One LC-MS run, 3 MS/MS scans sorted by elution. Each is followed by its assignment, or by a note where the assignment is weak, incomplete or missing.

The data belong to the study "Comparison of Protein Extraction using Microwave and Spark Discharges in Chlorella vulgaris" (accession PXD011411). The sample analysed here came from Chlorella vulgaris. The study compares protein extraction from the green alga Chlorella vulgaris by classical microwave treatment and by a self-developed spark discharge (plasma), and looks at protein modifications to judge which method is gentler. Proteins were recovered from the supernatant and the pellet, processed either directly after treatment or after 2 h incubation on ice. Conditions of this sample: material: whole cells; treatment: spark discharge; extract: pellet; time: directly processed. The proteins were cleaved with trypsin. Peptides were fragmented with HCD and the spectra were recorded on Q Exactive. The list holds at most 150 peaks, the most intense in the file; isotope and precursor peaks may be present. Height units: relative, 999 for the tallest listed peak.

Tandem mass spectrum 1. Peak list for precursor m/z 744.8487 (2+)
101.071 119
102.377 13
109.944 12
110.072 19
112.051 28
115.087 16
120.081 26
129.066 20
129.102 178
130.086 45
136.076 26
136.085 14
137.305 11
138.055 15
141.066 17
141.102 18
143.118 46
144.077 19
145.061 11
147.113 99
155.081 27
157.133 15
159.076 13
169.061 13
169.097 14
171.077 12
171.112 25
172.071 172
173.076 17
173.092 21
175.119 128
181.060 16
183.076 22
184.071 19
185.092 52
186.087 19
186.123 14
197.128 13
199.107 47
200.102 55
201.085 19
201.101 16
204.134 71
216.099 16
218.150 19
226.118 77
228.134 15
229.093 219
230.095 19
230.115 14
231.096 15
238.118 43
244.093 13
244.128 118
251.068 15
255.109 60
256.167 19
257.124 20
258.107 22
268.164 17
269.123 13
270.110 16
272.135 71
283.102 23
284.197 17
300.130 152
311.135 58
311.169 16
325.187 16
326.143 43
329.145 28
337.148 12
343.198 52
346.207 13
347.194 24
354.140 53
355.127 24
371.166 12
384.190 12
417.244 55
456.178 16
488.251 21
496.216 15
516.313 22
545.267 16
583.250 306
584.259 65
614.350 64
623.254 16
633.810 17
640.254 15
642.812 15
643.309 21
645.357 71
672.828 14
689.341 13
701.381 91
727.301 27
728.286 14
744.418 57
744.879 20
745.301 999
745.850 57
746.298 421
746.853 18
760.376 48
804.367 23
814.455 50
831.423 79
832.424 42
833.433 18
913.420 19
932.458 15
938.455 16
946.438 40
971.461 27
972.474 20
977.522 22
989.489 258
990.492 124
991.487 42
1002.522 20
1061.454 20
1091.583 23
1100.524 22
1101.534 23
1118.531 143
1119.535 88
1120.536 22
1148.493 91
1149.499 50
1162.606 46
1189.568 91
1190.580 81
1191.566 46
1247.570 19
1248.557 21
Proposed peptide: [+57.0215]-GGGAAEGTADEVLER
Reliability: 70%
Alternatives: none of these (30%)
Assignments:
  144.08 a2
  172.07 b2
  173.08 b2 iso1
  175.12 y1
  186.09 GGA internal
  200.10 GAA internal
  201.10 a3
  229.09 b3
  230.10 b3 iso1
  230.12 GTA internal
  257.12 GGAA internal
  258.11 AEG internal
  272.14 a4
  300.13 b4
  329.15 GAAE internal
  371.17 b5
  417.24 y3
  516.31 y4
  645.36 y5
  760.38 y6
  831.42 y7
  832.42 y7 iso1
  833.43 y7 iso2
  989.49 y9
  990.49 y9 iso1
  991.49 y9 iso2
  1100.52 y10-H2O
  1101.53 y10-H2O iso1
  1118.53 y10
  1119.54 y10 iso1
  1120.54 y10 iso2
  1189.57 y11
  1190.58 y11 iso1

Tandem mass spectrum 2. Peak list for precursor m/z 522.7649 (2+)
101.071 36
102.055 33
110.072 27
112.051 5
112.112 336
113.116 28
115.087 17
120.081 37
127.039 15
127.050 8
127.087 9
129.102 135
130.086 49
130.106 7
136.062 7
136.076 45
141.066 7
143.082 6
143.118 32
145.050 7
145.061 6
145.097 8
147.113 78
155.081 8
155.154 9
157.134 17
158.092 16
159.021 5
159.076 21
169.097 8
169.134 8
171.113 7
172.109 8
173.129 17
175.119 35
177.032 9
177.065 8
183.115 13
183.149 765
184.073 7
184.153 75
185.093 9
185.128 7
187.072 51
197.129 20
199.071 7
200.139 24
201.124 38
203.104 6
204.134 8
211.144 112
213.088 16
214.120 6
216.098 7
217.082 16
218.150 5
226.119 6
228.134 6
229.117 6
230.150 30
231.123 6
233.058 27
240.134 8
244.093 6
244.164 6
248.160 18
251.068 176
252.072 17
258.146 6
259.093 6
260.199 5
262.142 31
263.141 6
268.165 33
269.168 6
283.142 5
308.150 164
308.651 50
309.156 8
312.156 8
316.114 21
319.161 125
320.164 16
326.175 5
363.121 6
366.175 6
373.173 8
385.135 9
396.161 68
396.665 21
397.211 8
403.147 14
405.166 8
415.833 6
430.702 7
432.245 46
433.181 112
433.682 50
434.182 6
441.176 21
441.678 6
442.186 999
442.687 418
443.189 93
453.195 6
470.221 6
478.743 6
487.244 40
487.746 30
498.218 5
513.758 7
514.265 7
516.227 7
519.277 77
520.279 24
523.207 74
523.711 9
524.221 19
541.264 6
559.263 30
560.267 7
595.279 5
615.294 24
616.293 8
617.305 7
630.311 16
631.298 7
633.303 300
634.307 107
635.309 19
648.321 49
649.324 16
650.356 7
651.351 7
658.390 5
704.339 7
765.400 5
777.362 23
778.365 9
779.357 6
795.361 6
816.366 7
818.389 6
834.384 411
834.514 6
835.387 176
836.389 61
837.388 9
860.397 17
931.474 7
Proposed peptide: [+26.0157]-ALGEESLGDK
Reliability: 80%
Alternatives: none of these (20%)
Assignments:
  102.06 E immonium
  129.10 y1-H2O
  130.09 y1-NH3
  130.11 y1-H2O iso1
  147.11 y1
  183.15 a2
  184.15 a2 iso1
  211.14 b2
  240.13 SLG-H2O internal
  258.15 SLG internal
  262.14 y2
  268.17 b3
  269.17 b3 iso1
  316.11 GEE internal
  319.16 y3
  320.16 y3 iso1
  373.17 SLGD internal
  397.21 b4
  403.15 GEES internal
  432.25 y4
  513.76 p-H2O 2+
  519.28 y5
  520.28 y5 iso1
  630.31 y6-H2O
  631.30 y6-NH3
  648.32 y6
  649.32 y6 iso1
  777.36 y7
  778.37 y7 iso1
  816.37 y8-H2O
  834.38 y8
  835.39 y8 iso1
  836.39 y8 iso2
  837.39 y8 iso3

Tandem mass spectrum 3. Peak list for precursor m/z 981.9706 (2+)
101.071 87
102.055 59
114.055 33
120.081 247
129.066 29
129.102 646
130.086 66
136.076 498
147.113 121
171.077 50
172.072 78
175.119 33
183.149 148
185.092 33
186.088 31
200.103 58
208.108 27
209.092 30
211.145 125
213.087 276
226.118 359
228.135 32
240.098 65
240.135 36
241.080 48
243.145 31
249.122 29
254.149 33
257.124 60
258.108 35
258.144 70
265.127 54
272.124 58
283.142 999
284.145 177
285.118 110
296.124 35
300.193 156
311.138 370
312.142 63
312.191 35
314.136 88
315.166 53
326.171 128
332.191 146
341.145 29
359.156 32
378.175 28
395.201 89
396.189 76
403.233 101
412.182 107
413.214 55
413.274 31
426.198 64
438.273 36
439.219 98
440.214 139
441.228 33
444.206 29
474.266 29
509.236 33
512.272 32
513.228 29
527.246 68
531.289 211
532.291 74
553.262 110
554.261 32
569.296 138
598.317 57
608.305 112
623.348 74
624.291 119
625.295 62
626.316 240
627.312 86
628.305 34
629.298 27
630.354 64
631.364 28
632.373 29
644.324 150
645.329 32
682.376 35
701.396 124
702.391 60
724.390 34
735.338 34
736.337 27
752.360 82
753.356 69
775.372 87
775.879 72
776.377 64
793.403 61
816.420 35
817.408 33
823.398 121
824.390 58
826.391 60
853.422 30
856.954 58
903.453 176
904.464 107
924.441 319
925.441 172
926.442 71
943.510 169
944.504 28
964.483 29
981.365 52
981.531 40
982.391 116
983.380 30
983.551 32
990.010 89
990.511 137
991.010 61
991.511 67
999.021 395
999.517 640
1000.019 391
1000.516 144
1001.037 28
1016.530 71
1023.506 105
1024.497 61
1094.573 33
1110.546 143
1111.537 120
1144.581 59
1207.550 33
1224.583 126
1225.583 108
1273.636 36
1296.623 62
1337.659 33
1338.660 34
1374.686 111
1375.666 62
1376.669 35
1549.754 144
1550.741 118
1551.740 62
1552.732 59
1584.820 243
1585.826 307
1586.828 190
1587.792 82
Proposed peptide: YFTPDLNSVTAQANYEK isolated at M+2
Reliability: 99%
Cleavages seen: 13 of 16
Source protein: Coatomer subunit zeta (D9Q98_002891, A0A9D4TUE8)
Assignments:
  101.07 Q immonium
  102.06 E immonium
  120.08 F immonium
  129.10 y1-H2O
  130.09 y1-NH3
  136.08 Y immonium
  147.11 y1
  258.14 y2-H2O
  283.14 a2
  284.15 a2 iso1
  296.12 TPD-H2O internal
  311.14 b2
  312.14 b2 iso1
  314.14 TPD internal
  315.17 LNS internal
  326.17 PDL internal
  412.18 b3
  439.22 y3
  440.21 PDLN internal
  509.24 b4
  527.25 PDLNS internal
  553.26 y4
  554.26 y4 iso1
  624.29 y5
  625.30 y5 iso1
  626.32 PDLNSV internal
  735.34 y6-NH3
  736.34 y6-NH3 iso1
  752.36 y6
  775.37 y14 2+
  775.88 y14 2+ iso1
  776.38 y14 2+ iso2
  823.40 y7
  924.44 y8
  925.44 y8 iso1
  926.44 y8 iso2
  1023.51 y9
  1110.55 y10
  1207.55 y11-NH3
  1224.58 y11
  1225.58 y11 iso1
  1337.66 b12
  1338.66 b12 iso1
  1549.75 y14